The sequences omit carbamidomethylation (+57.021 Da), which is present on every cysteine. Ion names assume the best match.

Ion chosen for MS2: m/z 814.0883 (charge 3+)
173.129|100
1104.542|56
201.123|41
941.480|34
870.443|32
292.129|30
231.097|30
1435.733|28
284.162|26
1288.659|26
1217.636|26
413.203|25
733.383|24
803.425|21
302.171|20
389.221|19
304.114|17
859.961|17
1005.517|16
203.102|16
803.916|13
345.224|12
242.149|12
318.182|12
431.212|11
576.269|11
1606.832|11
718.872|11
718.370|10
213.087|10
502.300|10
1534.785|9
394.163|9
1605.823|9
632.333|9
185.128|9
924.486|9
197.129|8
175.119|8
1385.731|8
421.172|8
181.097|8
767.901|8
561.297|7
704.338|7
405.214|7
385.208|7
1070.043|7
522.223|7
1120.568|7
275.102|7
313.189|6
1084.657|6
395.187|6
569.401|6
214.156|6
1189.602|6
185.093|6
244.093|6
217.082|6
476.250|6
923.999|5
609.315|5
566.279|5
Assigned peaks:
ion	m/z
y1+	175.12
y3+	345.22
y5+	561.30
y6+	632.33
y7+	733.38
y8+	870.44
y9+	941.48
y10+	1104.54
y11+	1217.64
y11++	609.32
y12+	1288.66
y13+	1435.73
y13++	718.37
y14+	1534.79
y14++	767.90
y15+	1605.82
y15++	803.43
y16++	859.96
y17++	924.00
y19++	1070.04
y20++	1120.57
b2+	201.12
b3+	302.17
b4+	431.21
b9+	1005.52
b3-H2O+	284.16
b4-H2O+	413.20
b5-H2O+	576.27
a2+	173.13
int. IA	185.13
int. TE-CO	203.10
int. TE-H2O	213.09
int. QI-CO	214.16
int. SE	217.08
int. TE	231.10
int. QI	242.15
int. YQ	292.13
int. QIA	313.19
int. AVF	318.18
int. AVFA	389.22
int. TEY	394.16
int. YQI	405.21
int. EYQ	421.17
int. YQIA	476.25
y13++ iso1	718.87
y15+ iso1	1606.83
Match: SLTEYQIAVFAIYAHTASEGLR 99%
PTMs: none; Elemental formula: C111H170N28O34; Calculated monoisotopic mass: 2439.2434 Da; Share of listed intensity explained: 85%; Cleavages seen: 18 of 21; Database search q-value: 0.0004; Protein match: Collagen alpha-1(XIV) chain (COL14A1, E1BA17); Organism: Bos taurus; Observed mass: 2439.243 Da; Cleavage: one end was not made by the enzyme; Residues the ladder does not order: S1-L2, S18-E19, G20-L21

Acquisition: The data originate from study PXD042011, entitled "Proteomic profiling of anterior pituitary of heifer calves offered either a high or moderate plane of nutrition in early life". This one is from Bos taurus. Sample conditions: material: anterior pituitary; time: 21 weeks of age. Peptides were generated by digestion with trypsin. Setup: Q Exactive HF, HCD.